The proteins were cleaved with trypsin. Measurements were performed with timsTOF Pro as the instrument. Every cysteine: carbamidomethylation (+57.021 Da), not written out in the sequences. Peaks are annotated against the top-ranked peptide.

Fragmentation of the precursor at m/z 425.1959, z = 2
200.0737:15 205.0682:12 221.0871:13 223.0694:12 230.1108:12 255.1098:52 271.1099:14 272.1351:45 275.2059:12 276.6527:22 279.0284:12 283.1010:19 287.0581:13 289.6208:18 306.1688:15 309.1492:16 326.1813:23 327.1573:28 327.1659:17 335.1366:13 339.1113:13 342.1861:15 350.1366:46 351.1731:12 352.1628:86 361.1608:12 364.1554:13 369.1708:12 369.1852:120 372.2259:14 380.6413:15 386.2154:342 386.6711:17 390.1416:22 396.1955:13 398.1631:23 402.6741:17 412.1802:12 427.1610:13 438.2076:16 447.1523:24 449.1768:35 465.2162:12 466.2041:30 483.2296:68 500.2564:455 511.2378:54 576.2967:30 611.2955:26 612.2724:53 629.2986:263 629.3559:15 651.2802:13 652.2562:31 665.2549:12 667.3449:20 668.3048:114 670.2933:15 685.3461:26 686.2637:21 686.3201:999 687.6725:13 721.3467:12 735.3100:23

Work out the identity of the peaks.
{"y3 +PNR": 386.2154, "y4 +N": 500.2564, "y5 +E": 629.2986, "y6 +G": 686.3201, "b3 +YGE": 350.1366, "y2-NH3": 272.1351, "y3-NH3": 369.1852, "y4-NH3": 483.2296, "y5-NH3": 612.2724, "y6-H2O": 668.3048, "b4-NH3": 447.1523, "internal GENP": 398.1631}

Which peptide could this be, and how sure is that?
YGENPNR
Confidence: 99%

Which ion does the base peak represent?
The annotation at m/z 686.3201 is y6, which stands for the last 6 residues (GENPNR), charge 1+.